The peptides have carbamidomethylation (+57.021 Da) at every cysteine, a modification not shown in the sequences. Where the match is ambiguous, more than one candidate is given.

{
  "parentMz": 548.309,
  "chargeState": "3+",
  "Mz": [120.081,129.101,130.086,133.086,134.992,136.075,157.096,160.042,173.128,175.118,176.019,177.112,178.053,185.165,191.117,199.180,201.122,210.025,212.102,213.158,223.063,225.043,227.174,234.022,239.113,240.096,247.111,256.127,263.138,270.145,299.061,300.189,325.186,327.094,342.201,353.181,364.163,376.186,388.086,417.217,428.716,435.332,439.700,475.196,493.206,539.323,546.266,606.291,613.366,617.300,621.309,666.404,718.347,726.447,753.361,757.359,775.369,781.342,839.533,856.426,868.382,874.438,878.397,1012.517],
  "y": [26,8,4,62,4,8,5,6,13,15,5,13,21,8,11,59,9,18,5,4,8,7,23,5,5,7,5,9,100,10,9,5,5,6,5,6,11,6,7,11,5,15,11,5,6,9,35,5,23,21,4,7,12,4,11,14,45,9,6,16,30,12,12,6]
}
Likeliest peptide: LLVSSIGVVGTAEQNR
Confidence: almost certain
Other possibilities: none found
Formula: C70H123N21O24
Backbone bonds with an ion: 8 of 15
Observed mass: 1641.905 Da
Cleavage: one end was not made by the enzyme
Peak identities: [(175.118, "y(1)"), (417.217, "y(3)"), (546.266, "y(4)"), (617.300, "y(5)"), (718.347, "y(6)"), (775.369, "y(7)"), (874.438, "y(8)"), (227.174, "b(2)"), (757.359, "y(7)-H2O"), (856.426, "y(8)-H2O"), (428.716, "y(8)-H2O^2+"), (1012.517, "y(10)-H2O"), (199.180, "a(2)"), (300.189, "int. LVS")]

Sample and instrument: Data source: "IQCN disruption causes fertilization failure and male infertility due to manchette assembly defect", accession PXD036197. This one is from Mus musculus. Recorded for this sample: strain: C57BL/6J; material: testis; time: 8 weeks of age; extract: calmodulin immunoprecipitation eluate. Proteolytic enzyme: trypsin. Spectra from Q Exactive HF. These are deconvoluted peaks, so an ion of higher charge, the precursor included, can appear at its 1+ m/z.